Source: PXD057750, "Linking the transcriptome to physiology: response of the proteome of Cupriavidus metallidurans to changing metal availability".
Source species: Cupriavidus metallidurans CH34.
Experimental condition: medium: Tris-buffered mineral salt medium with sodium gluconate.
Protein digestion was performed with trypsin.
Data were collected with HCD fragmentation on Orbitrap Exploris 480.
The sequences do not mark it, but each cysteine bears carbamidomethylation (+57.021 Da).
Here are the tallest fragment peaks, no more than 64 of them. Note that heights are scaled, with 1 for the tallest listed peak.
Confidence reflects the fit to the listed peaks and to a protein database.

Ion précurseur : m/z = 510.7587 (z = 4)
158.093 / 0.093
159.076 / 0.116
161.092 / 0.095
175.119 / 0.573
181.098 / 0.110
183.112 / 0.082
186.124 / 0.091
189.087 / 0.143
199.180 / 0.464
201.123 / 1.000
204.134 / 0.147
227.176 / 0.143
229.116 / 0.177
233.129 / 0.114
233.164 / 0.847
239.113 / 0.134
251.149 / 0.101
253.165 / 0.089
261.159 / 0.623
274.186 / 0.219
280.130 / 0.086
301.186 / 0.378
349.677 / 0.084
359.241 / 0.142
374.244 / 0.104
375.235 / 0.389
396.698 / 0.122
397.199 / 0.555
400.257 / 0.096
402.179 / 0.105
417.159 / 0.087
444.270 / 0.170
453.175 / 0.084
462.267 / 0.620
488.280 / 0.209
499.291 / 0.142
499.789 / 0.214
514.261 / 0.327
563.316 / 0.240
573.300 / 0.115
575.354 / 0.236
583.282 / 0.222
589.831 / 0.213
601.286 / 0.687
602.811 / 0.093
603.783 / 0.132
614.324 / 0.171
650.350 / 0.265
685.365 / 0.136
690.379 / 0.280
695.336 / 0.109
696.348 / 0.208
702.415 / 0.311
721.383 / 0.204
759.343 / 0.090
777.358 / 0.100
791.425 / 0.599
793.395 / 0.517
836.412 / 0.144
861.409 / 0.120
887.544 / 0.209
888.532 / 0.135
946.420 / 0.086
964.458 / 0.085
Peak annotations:
158.093 y(1)-NH3
175.119 y(1)
233.164 a(2)
261.159 b(2)
274.186 y(2)
374.244 b(3)
375.235 y(3)
453.175 int ADHE
462.267 y(4)
563.316 y(5)
602.811 b(10)^2
650.350 y(6)
721.383 y(7)
777.358 y(14)^2
836.412 y(8)
964.458 y(9)
First choice: IFILHADHEQN[+0.9840]ASTSTVR
Posterior probability: 98%
PTMs: deamidation on N11; Precursor mass error: -0.7 ppm; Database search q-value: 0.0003; Protein's organism: Cupriavidus metallidurans; Neutral mass: 2039.006 Da